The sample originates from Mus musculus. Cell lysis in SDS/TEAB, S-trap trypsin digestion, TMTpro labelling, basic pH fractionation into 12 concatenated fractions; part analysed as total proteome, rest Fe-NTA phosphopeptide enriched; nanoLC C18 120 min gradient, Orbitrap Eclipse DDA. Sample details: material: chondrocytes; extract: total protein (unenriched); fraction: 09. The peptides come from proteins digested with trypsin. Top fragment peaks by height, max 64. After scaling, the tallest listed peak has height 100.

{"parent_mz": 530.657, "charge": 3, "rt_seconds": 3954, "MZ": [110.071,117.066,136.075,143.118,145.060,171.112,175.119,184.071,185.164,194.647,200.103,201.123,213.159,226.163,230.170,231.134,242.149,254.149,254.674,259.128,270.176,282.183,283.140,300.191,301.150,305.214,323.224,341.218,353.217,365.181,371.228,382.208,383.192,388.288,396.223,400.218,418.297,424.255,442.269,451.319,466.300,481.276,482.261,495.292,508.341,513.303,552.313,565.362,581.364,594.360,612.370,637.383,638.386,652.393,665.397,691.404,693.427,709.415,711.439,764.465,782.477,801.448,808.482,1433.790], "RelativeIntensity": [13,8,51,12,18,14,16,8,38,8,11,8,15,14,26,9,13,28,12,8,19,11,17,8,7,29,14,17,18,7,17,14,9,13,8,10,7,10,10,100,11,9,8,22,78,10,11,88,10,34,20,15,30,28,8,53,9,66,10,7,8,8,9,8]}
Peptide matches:
* VLQATVVAVGSGGK[TMTpro]: very high, 98%
Mods: a TMTpro tag on K14 | Chemical formula: C64[13C]7H125N17[15N]2O21 | Measured neutral mass: 1588.949 Da | Residues the ladder does not order: V1-L2, A4-T5
Marked peaks:
y1: 451.319
y1 2+: 226.163
y2: 508.341
y2 2+: 254.674
y3: 565.362
y4: 652.393
y5: 709.415
y6: 808.482
b2: 213.159
b3: 341.218
b5: 513.303
b6: 612.370
b7: 711.439
b8: 782.477
y5-H2O: 691.404
b5-H2O: 495.292
b6-H2O: 594.360
b7-H2O: 693.427
b8-H2O: 764.465
a2: 185.164
internal GS-CO: 117.066
internal VA-CO: 143.118
internal GS: 145.060
internal VA: 171.112
internal QA: 200.103
internal TV: 201.123
internal LQ: 242.149
internal TVV-H2O: 282.183
internal QAT-H2O: 283.140
internal TVV: 300.191
internal QAT: 301.150
internal ATVV: 371.228
internal QATV: 400.218
intact tag: 305.214